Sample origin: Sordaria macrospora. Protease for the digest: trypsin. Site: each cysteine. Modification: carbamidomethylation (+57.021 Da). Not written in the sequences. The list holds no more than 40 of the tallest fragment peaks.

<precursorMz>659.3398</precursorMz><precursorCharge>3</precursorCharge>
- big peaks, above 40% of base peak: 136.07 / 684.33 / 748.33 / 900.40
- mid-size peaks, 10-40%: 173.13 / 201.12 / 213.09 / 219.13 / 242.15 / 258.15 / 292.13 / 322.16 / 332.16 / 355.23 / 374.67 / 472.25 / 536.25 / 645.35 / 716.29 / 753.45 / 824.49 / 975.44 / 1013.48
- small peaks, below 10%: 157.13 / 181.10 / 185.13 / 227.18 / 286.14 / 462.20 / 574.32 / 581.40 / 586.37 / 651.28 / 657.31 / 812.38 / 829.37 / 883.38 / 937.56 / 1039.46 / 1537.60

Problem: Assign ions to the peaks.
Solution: y2 322.16 | y4 536.25 | y5 651.28 | y6 748.33 | y6++ 374.67 | y8 1039.46 | b2 242.15 | b3 355.23 | b5 581.40 | b7 753.45 | b9 937.56 | y2-CH4SO 258.15 | y4-CH4SO 472.25 | y6-CH4SO 684.33 | y8-CH4SO 975.44 | int. LA-CO 157.13 | int. LA 185.13 | int. PD 213.09 | int. IL 227.18 | int. LGD 286.14 | int. YQ 292.13 | Imm-Y 136.07

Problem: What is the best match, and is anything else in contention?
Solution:
#1 LQILLGDLAYQPDVDM(ox)R (prob. 0.90)